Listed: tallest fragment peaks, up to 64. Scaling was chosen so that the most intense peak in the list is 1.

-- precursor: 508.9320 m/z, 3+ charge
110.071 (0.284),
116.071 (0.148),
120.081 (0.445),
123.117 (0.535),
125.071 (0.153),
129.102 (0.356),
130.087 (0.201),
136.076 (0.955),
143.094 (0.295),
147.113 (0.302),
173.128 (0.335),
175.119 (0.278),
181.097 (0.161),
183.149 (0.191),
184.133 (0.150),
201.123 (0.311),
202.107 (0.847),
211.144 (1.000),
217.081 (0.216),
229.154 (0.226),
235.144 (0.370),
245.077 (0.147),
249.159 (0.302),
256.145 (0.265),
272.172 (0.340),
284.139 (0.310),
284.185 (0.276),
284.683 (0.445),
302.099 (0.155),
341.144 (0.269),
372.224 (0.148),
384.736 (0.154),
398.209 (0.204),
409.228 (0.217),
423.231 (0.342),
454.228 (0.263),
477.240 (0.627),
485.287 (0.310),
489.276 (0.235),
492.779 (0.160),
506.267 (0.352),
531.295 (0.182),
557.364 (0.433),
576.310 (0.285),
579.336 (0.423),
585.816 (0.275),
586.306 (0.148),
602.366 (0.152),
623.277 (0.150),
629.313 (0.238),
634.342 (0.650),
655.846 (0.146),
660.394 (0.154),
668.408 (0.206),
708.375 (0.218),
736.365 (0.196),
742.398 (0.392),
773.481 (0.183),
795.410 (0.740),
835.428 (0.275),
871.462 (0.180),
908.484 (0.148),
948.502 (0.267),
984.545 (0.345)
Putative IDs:
#1 [Delta:H(2)C(2)]-QADLYISEGLHPR, 85%
Monoisotopic mass: 1523.7732 Da; Mass error: +0.6 ppm; Bonds covered: 9 of 12; Order taken from the database: Q1-D3, G9-L10
Peak identities:
175.12  y1 +R
272.17  y2 +P
409.23  y3 +H
579.34  y5 +GL
708.38  y6 +E
795.41  y7 +S
398.21  y7^2
908.48  y8 +I
341.14  b3 +[Delta:H(2)C(2)]-QAD
454.23  b4 +L
110.07  Imm-H
136.08  Imm-Y

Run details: Source species: Mus musculus. Experimental condition: strain: C57BL/6; material: jejunum enterocytes. The proteins were cleaved with trypsin. Precursors were fragmented using HCD.